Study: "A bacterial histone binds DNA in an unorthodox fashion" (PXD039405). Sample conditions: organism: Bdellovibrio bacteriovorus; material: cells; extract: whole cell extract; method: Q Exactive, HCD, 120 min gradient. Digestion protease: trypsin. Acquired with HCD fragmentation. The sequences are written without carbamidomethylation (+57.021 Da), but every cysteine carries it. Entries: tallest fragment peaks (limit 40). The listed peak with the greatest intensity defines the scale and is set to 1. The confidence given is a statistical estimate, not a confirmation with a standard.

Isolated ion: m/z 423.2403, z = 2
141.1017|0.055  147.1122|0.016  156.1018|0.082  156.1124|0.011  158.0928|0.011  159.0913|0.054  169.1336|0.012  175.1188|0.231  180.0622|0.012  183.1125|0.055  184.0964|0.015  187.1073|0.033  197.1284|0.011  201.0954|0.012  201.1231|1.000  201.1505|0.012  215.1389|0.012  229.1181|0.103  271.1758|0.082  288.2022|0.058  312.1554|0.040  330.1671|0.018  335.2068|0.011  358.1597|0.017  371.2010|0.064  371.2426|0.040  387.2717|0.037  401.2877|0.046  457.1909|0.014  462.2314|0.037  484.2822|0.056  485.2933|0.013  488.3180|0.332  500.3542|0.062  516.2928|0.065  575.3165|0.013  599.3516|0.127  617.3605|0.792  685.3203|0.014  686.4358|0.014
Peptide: DIESILR, very likely, 95%
Molecular formula: C36H64N10O13
Monoisotopic mass: 844.4654 Da
Cleavages seen: 5 of 6
Stretches of unproven order: D1-I2
Ion assignments:
| m/z | ion |
|---|---|
| 158.0928 | y1-NH3 |
| 175.1188 | y1 |
| 201.1231 | a2 |
| 229.1181 | b2 |
| 271.1758 | y2-NH3 |
| 288.2022 | y2 |
| 330.1671 | a3 |
| 358.1597 | b3 |
| 401.2877 | y3 |
| 488.3180 | y4 |
| 599.3516 | y5-H2O |
| 617.3605 | y5 |